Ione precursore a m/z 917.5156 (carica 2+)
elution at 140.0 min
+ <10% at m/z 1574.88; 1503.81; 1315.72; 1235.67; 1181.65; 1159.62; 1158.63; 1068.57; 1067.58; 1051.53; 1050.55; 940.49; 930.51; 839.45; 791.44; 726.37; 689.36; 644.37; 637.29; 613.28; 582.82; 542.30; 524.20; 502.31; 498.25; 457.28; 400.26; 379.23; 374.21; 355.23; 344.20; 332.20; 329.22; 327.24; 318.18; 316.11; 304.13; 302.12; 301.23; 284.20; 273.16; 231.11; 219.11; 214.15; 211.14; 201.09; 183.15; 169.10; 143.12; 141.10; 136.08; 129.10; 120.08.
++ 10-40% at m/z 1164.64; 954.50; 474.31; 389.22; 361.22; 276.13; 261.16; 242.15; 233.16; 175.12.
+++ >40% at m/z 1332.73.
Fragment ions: {"y1 +R": 175.12, "y6": 644.37, "y7 +F": 791.44, "y8 +Y": 954.50, "y9 +I": 1067.58, "y10 +P": 1164.64, "y10++": 582.82, "y11 +A": 1235.67, "y12 +P": 1332.73, "b2 +LF": 261.16, "b3 +A": 332.20, "b4 +G": 389.22, "b5 +I": 502.31, "y9-NH3": 1050.55, "y12-NH3": 1315.72, "a2": 233.16, "a4": 361.22, "a5": 474.31, "internal PA-CO": 141.10, "internal PA": 169.10, "internal IP-CO": 183.15, "internal IP": 211.14, "internal FA": 219.11, "internal AGI": 242.15, "internal FAG": 276.13, "internal GALI": 355.23, "internal PIY": 374.21, "internal IPAP": 379.23, "internal PAPIY": 542.30, "immonium F": 120.08, "immonium Y": 136.08}
Top hit: LFAGIPAPIYFGALIDR - 75%; else IFAGIPAPIYFGALIDR - 25%
Neutral mass: 1833.017 Da
Looks chimeric with: EPAEDILQTLLDSTYK (2+), giving y4 498.25, y5 613.28, y6 726.37, y7 839.45, y8 940.49, y10 1181.65

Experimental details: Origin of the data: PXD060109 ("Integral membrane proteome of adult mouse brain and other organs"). Species of origin: Mus musculus. Sample details: genotype: wild type; material: kidney; extract: integral membrane fraction (carbonate-extracted); time: adult. Digested with trypsin.